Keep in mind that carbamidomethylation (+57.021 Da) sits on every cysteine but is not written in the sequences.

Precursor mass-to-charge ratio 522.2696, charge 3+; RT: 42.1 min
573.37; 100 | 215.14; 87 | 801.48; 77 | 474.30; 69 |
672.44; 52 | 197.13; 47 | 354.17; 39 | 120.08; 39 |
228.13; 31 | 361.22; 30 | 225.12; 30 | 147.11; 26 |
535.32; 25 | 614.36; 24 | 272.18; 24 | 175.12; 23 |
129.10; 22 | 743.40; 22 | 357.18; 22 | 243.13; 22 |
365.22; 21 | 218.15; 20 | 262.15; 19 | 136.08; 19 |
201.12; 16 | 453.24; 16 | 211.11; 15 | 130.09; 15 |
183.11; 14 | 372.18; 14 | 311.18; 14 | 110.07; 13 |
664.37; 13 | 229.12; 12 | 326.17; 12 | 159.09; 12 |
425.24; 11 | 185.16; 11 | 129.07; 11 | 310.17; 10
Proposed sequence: VQELTDTNEGLFAK
Est. probability: 0.99
Not ruled out: none
Formula: C68H109N17O25 | Theoretical neutral mass: 1563.7781 Da | Share of listed intensity explained: 27% | Bonds covered: 7 of 13 | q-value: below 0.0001 | Observed mass: 1563.787 Da
Peak annotations: y1+ 147.11, y2+ 218.15, y3+ 365.22, y3++ 183.11, y5+ 535.32, y6+ 664.37, b2+ 228.13, b3+ 357.18, y1-H2O+ 129.10, y1-NH3+ 130.09, y2-NH3+ 201.12, b2-NH3+ 211.11, b4-NH3+ 453.24, immonium F 120.08

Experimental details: The protein sample was treated with trypsin for digestion. Frag. method: HCD.